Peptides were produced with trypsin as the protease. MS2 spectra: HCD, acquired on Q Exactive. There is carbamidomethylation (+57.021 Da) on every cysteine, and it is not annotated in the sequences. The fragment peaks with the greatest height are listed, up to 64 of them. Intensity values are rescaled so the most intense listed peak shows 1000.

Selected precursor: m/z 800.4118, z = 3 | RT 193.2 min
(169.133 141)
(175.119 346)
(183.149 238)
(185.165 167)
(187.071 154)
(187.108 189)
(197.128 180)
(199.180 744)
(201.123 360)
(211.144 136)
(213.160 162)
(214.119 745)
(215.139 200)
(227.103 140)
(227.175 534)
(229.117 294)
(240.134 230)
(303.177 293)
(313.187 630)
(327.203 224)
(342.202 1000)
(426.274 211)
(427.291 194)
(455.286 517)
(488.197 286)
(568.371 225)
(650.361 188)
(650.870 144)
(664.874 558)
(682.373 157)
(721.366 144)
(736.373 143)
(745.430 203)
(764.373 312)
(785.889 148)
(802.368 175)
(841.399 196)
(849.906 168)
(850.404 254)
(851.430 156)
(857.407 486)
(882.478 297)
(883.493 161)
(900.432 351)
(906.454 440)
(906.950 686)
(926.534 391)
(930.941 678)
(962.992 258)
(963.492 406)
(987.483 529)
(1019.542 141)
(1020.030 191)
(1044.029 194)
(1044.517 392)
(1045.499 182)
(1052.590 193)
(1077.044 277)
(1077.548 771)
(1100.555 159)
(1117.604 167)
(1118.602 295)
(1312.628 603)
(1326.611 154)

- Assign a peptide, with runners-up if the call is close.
  1) VNVLLFDAGSDSEGIHSLEIAGR (prob. 99%)

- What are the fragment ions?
  b2+ at 214.119 | y18++ at 930.941 | b3+ at 313.187 | y19++ at 987.483 | y17++ at 857.407 | y1+ at 175.119 | y15++ at 764.373 | y8+ at 882.478 | y3+ at 303.177 | int. NVL at 327.203 | b4+ at 426.274 | y20++ at 1044.029 | y10+ at 1052.590

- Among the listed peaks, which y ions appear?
  y1, y3, y8, y10, y15, y17, y18, y19 and y20.